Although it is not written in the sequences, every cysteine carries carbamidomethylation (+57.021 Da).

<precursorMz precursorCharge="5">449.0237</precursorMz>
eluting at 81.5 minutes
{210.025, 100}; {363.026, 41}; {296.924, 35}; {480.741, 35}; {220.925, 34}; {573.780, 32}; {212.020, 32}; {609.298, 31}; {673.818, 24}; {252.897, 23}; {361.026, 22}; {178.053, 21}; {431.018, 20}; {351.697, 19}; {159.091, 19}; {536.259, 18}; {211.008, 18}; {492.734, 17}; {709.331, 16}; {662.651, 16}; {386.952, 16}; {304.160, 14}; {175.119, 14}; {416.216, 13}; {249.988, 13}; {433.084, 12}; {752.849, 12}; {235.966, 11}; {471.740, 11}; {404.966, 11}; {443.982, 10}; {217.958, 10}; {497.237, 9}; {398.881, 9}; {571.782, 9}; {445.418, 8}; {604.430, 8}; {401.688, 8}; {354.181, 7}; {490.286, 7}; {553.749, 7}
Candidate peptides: {"VGVHTDKSAEAWEEIREER": "99%"}
Mods: none
Formula: C95H149N29O34
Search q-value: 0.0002
Observed mass: 2240.082 Da
Assignments: [(159.091, "W immonium"), (175.119, "y1+"), (304.160, "y2+"), (351.697, "y5++"), (416.216, "y6++"), (445.418, "prec-H2O^5"), (471.740, "y7-H2O++"), (480.741, "y7++"), (573.780, "y8++"), (609.298, "b6+"), (662.651, "y16+++"), (673.818, "y10++"), (709.331, "y11++"), (752.849, "y12++")]

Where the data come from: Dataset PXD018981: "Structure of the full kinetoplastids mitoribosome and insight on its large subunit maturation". Species in the dataset: Leishmania tarentolae and Trypanosoma cruzi cruzi. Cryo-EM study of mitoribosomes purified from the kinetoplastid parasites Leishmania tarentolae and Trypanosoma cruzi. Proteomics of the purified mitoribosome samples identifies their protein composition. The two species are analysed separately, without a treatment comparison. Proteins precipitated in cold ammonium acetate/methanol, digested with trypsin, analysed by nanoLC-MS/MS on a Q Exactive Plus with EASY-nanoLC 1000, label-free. The proteins had been digested by trypsin.